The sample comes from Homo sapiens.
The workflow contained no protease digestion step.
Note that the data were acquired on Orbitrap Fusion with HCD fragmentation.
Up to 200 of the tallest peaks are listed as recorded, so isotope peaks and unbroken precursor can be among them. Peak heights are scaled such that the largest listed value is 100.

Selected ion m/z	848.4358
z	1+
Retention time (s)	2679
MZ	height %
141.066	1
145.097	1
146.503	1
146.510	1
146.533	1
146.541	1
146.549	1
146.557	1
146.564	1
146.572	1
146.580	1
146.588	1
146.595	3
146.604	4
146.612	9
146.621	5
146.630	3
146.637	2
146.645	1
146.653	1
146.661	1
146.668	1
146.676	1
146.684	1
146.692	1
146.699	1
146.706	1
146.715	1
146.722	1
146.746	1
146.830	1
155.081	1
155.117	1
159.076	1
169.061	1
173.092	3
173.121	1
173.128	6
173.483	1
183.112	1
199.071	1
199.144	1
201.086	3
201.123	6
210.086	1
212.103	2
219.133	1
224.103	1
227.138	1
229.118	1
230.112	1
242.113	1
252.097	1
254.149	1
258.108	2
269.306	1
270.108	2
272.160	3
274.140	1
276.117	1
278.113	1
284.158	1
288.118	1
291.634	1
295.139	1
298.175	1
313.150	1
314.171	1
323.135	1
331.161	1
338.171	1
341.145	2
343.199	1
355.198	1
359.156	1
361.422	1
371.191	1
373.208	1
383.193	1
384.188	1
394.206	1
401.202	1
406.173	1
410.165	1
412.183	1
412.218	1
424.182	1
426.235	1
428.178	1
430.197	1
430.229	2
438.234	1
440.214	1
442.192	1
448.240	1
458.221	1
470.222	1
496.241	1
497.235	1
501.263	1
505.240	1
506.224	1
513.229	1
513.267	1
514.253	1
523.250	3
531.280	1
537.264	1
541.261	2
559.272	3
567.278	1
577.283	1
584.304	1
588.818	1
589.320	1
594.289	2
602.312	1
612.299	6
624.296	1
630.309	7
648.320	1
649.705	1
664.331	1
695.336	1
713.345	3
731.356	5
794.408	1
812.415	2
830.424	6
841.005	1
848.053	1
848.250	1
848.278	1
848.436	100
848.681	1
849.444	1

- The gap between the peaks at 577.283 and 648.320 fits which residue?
  The residue mass of alanine (A) is 71.037, which matches the gap of 71.037.

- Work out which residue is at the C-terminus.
  Valine, V.

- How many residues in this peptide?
  Residues: 9.

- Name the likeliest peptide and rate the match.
  SLAEGTATV
P(correct): 0.99

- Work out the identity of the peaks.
  848.436 parent, 630.309 b7, 173.128 a2, 201.123 b2, 612.299 b7-H2O, 830.424 parent-H2O, 731.356 b8, 713.345 b8-H2O, 272.160 b3, 559.272 b6, 541.261 b6-H2O, 270.108 internal EGT-H2O, 430.229 y5-H2O, 258.108 internal AEG, 212.103 internal GTA-H2O, 373.208 y4-H2O, 219.133 y2, 331.161 internal GTAT, 577.283 y6, 648.320 y7, 359.156 internal AEGT, 448.240 y5, 440.214 b5-H2O, 401.202 b4, 288.118 internal EGT, 849.444 parent 13C, 383.193 b4-H2O, 531.280 a6, 458.221 b5, 602.312 a7, 314.171 internal LAE, 371.191 internal LAEG, 274.140 internal TAT, 230.112 internal GTA

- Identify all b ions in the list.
  b2, b3, b4, b5, b6, b7 and b8.

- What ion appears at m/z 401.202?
  The peak at m/z 401.202 is assigned to b4, which represents the first 4 residues (SLAE), charge 1+.